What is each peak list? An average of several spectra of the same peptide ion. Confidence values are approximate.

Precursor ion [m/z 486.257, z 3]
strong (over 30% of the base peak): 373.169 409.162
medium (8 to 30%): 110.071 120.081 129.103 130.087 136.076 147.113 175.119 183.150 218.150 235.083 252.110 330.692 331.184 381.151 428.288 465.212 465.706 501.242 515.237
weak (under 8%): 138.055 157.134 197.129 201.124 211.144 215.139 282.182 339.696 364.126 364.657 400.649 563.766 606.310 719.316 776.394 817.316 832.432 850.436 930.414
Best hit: NHEIIGDIVPLAK plus a potassium ion in place of a proton (+37.956 Da), site not determined
P(correct): 99%
Source protein: Imidazole glycerol phosphate synthase subunit HisF (hisF, P60664)
Position in protein: 25-37
Taxon: Escherichia coli
Assigned peaks:
- 409.162: b7^2+
- 129.103: y1-18
- 130.087: y1-17
- 110.071: immonium H
- 147.113: y1
- 381.151: b3
- 218.150: y2
- 252.110: b2
- 465.706: b8^2+
- 235.083: b2-17
- 183.150: int. PL-28
- 515.237: b9^2+
- 428.288: y4
- 563.766: b10^2+
- 400.649: b7-17^2+
- 211.144: int. PL
- 817.316: b7
- 850.436: y8
- 832.432: y8-18
- 282.182: int. PLA
- 930.414: b8
- 776.394: y7-17
- 197.129: int. VP
- 201.124: y2-17
- 364.126: b3-17

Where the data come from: Origin (species): Escherichia coli. Fragmentation method: HCD.